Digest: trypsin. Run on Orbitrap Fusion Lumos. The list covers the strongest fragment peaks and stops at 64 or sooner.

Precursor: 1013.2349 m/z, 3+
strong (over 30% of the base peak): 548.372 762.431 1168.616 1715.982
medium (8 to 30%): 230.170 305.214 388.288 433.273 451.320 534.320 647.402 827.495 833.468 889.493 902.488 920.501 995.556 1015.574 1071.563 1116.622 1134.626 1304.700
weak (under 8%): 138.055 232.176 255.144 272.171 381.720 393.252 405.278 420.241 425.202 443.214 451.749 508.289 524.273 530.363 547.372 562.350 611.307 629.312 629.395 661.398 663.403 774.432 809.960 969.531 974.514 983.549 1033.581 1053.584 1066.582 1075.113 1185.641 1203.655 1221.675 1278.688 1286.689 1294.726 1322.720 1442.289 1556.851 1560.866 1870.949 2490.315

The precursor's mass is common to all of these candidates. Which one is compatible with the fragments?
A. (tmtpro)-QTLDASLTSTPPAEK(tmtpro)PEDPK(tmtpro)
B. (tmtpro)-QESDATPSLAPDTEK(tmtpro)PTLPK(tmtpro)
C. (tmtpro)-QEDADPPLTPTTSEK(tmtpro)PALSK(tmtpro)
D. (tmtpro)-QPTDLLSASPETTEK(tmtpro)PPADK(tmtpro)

Answer: A

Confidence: almost certain
Fragment assignments: 305.214: intact tag, 405.278: a1, 433.273: b1, 451.320: y1, 530.363: y2-H2O, 534.320: b2, 548.372: y2, 562.350: int EK(tmtpro), 629.395: b3-H2O, 647.402: b3, 661.398: y6(2+), 663.403: y3, 762.431: b4, 774.432: y4-H2O, 809.960: y9(2+), 827.495: int PPAEK(tmtpro), 833.468: b5, 889.493: y5, 902.488: b6-H2O, 920.501: b6, 1015.574: b7-H2O, 1033.581: b7, 1066.582: b15-NH3(2+), 1075.113: b15(2+), 1116.622: b8-H2O, 1134.626: b8, 1203.655: b9-H2O, 1221.675: b9, 1304.700: b10-H2O, 1322.720: b10, 1715.982: y10, 2490.315: b18